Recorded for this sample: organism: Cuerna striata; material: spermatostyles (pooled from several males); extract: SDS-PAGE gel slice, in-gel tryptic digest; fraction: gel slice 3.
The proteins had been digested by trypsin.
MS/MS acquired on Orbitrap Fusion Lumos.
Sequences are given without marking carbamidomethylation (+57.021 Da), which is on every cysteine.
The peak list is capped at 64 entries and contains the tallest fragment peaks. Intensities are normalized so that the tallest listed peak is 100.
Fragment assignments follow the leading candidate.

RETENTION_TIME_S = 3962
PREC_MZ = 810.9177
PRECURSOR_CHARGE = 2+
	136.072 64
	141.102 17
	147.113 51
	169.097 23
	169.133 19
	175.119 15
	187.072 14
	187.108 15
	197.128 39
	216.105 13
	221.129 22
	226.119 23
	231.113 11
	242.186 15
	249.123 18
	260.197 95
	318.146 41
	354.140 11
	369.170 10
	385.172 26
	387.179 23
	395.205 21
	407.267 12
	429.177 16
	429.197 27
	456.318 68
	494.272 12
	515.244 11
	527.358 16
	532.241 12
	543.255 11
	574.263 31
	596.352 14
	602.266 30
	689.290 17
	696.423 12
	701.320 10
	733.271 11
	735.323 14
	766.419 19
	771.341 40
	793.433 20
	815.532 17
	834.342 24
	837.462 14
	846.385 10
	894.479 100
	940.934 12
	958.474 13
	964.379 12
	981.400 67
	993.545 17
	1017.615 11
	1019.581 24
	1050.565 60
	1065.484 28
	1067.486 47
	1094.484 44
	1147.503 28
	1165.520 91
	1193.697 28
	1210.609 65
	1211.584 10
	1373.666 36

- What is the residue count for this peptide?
  Residues: 14.

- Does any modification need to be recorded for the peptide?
  No, there is none to report.

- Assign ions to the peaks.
  147.113 → y1
260.197 → y2
456.318 → y4
527.358 → y5
1019.581 → y9
249.123 → b2
602.266 → b5
689.290 → b6
981.400 → b8
1094.484 → b9
1165.520 → b10
242.186 → y2-H2O
231.113 → b2-H2O
318.146 → b3-H2O
834.342 → b7-H2O
1147.503 → b10-H2O
574.263 → b10-H2O++
221.129 → a2
354.140 → internal SEH

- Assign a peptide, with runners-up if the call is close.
  FTSEHSYELAPVLK - firm, 99%

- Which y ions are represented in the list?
  y1, y2, y4, y5 and y9.

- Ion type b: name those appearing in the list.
  b2, b5, b6, b8, b9 and b10.

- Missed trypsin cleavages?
  Missed sites: 0.

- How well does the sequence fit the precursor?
  The m/z calculates to 810.9170, so the error is +0.8 ppm.